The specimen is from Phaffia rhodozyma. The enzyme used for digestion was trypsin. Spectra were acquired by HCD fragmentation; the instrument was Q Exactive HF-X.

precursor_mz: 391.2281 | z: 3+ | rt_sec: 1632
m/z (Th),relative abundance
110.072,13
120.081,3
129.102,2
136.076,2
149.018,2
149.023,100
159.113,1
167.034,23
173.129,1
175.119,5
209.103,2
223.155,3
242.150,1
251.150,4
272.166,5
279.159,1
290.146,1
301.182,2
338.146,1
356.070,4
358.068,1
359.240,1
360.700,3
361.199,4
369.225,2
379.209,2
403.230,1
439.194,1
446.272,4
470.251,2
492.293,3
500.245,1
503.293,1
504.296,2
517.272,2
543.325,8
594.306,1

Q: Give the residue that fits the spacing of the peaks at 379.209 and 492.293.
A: Gap: 113.084 | Match: leucine or isoleucine (L/I) | Residue mass: 113.084

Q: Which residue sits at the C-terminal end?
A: Arginine, R.

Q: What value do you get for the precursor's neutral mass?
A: 1170.662 Da, calculated as (m/z − 1.00728) × 3.

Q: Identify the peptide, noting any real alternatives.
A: HLQIHPSAIR, high

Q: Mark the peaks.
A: 110.07 imm(H) | 175.12 y1 | 223.16 a2 | 251.15 b2 | 272.17 y5++ | 359.24 y3 | 361.20 b3-H2O | 379.21 b3 | 446.27 y4 | 492.29 b4 | 543.33 y5

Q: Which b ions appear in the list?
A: b2, b3 and b4.

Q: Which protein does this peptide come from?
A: Clavaminate synthase-like protein (A0A0F7SP63), residues 284 to 293; the same sequence is also encoded elsewhere (other genes: 1).